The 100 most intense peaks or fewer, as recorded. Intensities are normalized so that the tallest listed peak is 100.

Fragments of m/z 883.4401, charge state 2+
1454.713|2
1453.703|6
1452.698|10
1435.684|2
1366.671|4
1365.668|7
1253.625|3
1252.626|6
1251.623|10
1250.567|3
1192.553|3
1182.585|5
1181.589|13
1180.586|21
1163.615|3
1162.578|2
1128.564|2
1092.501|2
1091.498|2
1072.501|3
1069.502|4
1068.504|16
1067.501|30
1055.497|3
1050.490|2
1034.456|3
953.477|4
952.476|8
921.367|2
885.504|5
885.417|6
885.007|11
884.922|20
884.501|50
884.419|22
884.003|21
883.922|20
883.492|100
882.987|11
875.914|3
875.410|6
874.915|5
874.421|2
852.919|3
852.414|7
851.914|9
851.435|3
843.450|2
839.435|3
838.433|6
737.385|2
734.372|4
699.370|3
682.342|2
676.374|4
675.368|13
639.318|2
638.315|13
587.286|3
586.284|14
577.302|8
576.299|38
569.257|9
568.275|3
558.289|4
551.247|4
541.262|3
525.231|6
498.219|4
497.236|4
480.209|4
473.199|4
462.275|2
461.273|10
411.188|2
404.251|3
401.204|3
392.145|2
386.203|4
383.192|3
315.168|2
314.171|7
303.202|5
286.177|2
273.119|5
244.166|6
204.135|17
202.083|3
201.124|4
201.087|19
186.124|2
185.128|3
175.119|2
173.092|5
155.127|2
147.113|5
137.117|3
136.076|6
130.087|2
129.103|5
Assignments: y1 147.113, y2 204.135, y3 303.202, y4 404.251, y5 461.273, y6 576.299, y7 675.368, y8 838.433, y9 952.476, y10 1067.501, y11 1180.586, y12 1251.623, y13 1365.668, y14 1452.698, b2 201.087, b3 314.171, b4 401.204, b6 586.284, b7 699.370, b10 1091.498, y1-H2O 129.103, y1-NH3 130.087, y2-H2O 186.124, y6-H2O 558.289, y11-H2O 1162.578, y14-NH3 1435.684, b4-H2O 383.192, b5-H2O 497.236, b5-NH3 498.219, b6-H2O 568.275, b6-NH3 569.257, b7-NH3 682.342, a2 173.092, a3 286.177, precursor-NH3^2 874.915, AI internal 185.128, IS internal 201.124, SN internal 202.083, SNA internal 273.119, ISN internal 315.168, ISNA internal 386.203, immonium Y 136.076, y5+i 462.275, y6+i 577.302, b6+i 587.286, y7+i 676.374, y8+i 839.435, precursor-NH3^2+i 875.410, precursor-NH3^2+2i 875.914, y9+i 953.477, y10+i 1068.504, y10+2i 1069.502, b10+i 1092.501, y11+i 1181.589, y11+2i 1182.585, y12+i 1252.626, y12+2i 1253.625, y13+i 1366.671, y14+i 1453.703, y14+2i 1454.713
Candidate peptides: {"AEISNAIDNYVN(+0.98)GTVGK": "almost certain, 99%"}
Modified residues: deamidation on N12; Chemical formula: C75H120N20O29; Calculated mass: 1764.8530 Da; Intensity explained: 52%; Observed mass: 1764.866 Da; Stretches of unproven order: A1-E2

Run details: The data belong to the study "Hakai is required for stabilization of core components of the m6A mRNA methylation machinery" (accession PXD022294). The sample was sourced from Drosophila melanogaster. Sample conditions: strain: S2R+; material: cells; silac mix: Hakai knockdown (heavy) vs lacZ control knockdown (light), forward. Cleaved with trypsin. Setup: Q Exactive Plus, HCD.